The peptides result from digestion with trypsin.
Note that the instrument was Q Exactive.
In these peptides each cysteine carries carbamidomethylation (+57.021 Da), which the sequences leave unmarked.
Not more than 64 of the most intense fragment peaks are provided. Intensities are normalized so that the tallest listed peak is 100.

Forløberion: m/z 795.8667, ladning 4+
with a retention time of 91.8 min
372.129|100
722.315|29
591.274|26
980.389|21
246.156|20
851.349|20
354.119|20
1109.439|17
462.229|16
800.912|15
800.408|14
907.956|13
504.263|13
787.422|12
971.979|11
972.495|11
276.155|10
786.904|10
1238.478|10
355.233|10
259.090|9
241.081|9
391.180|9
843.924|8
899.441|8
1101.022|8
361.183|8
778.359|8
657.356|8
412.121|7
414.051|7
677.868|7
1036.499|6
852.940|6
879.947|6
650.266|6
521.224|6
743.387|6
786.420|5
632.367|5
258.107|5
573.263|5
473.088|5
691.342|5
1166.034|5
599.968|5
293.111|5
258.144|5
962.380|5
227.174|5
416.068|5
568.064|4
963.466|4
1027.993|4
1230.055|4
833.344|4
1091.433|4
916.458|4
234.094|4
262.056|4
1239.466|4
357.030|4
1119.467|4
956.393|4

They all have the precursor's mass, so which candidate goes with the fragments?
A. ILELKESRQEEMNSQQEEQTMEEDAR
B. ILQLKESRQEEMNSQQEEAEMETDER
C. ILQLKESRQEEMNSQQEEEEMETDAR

It's C: ILQLKESRQEEMNSQQEEEEMETDAR.

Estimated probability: 99%
Annotation:
b2	227.174
int EE-H2O	241.081
y2	246.156
int QE	258.107
int KE	258.144
int EE	259.090
b3	355.233
y3	361.183
y4	462.229
y5-H2O	573.263
y5	591.274
b11^2	677.868
b17^3	691.342
y6	722.315
b12^2	743.387
b13^2	800.408
b13^2 iso1	800.912
y7-H2O	833.344
b14^2	843.924
y7	851.349
b15-NH3^2	899.441
b15^2	907.956
y8-H2O	962.380
b16-NH3^2	963.466
b16^2	971.979
y8	980.389
b17-NH3^2	1027.993
b17^2	1036.499
y9-H2O	1091.433
b18^2	1101.022
y9	1109.439
b20^2	1230.055
y10	1238.478